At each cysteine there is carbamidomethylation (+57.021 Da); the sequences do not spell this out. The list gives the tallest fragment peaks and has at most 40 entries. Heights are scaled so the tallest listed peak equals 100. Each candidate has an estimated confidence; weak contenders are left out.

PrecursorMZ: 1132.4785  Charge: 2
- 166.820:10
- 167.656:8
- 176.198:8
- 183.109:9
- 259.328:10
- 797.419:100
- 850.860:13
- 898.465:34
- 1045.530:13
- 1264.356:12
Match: EFDQM[Oxidation]EM[Oxidation]EFFTPPELADR, probability 0.60
Identified fragments: y7 at 797.42; y8 at 898.47; y9 at 1045.53

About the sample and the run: Organism(s): Ferrimicrobium acidiphilum DSM 19497. Recorded for this sample: strain: DSM 19497; material: cells. The protease here was trypsin. Recorded with HCD fragmentation (instrument: Orbitrap Fusion).